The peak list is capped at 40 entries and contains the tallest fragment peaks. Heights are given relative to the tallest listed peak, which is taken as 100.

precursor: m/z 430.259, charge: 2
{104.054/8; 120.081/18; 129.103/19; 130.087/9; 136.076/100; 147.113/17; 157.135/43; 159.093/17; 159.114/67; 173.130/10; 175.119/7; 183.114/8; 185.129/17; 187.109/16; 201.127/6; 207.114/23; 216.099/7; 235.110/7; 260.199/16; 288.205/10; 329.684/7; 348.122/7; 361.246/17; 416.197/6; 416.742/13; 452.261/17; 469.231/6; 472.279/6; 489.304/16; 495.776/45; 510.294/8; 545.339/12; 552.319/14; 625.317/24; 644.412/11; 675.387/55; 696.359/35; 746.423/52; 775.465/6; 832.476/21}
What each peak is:
| m/z | ion |
|---|---|
| 675.387 | y5 |
| 746.423 | y6 |
| 157.135 | a2 |
| 129.103 | y1-18 |
| 361.246 | y3 |
| 147.113 | y1 |
| 159.093 | W immonium |
| 185.129 | b2 |
| 260.199 | y2 |
| 489.304 | y4 |
| 130.087 | y1-17 |
| 329.684 | y5-17^2 |
| 472.279 | y4-17 |
| 416.197 | int. WQT |
Peptide: LAWQTIK
Confidence in the match: 0.99
Elemental formula: C41H66N10O10
Intensity explained: 37%
Species: Acididesulfobacillus acetoxydans
Observed mass: 858.503 Da
Residues whose order the peaks leave open: none

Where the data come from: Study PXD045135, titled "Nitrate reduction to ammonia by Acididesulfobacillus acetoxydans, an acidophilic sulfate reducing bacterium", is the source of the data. The material is from Acididesulfobacillus acetoxydans. Experimental condition: strain: DSM 29876; material: cells; medium: anoxic basal medium with glycerol and yeast extract; time: mid-exponential phase; treatment: nitrate as electron acceptor (20 mM nitrate). Proteolysis was carried out with trypsin. Instrument: Orbitrap Exploris 480; fragmentation: HCD.